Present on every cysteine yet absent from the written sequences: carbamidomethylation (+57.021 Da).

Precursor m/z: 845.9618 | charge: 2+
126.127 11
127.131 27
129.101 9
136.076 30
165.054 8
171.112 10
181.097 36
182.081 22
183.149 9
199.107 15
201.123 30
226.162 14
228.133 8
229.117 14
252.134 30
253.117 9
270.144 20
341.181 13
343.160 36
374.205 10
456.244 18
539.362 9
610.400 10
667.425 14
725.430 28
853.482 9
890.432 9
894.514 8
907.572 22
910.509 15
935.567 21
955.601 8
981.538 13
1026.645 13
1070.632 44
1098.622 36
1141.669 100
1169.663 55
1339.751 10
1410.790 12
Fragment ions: 182.081 (y1 +Y), 253.117 (y2 +A), 229.117 (b2 +DL), 343.160 (b3 +N), 456.244 (b4 +L), 725.430 (b6 +LR), 935.567 (b8 +PI), 1098.622 (b9 +Y), 1169.663 (b10 +A), 201.123 (a2), 907.572 (a8), 1070.632 (a9), 1141.669 (a10), 252.134 (int APT-H2O), 270.144 (int APT), 341.181 (int APTA), 374.205 (int PIY), 136.076 (immonium Y)
Peptide call: DLNLLRPIYAPTAAY (high)
Modifications: none
Elemental formula: C79H123N19O22
Calculated mass: 1689.9090 Da
Share of listed intensity explained: 66%
Cleavages seen: 9 of 14
From protein: S-adenosylmethionine synthase (metK, A0AA45L8Z2)
Protein positions: 360-374
Cleavage: one end was not made by the enzyme
Residues whose order the peaks leave open: D1-L2, L5-R6, P7-I8, P11-A13

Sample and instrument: The specimen is from Actinosynnema pretiosum. The study asks which proteins of the ansamitocin P-3 (AP-3) producer Actinosynnema pretiosum bind its own product. Cell lysates were photo-crosslinked with an AP-3-derived diazirine-alkyne probe (QG-YNE) or a control probe lacking AP-3 (dead-YNE), enriched on streptavidin, and compared by TMT 2-plex in three assays with different UV exposure times. Conditions of this sample: strain: ATCC 31280; material: mycelium cell lysate; genotype: wild type; extract: photoaffinity probe pull-down, streptavidin enrichment; tmt mix: dead-YNE control probe (126) and QG-YNE AP-3 probe (127). enzyme=trypsin. Fragmentation by HCD; spectra measured on Orbitrap Fusion Lumos.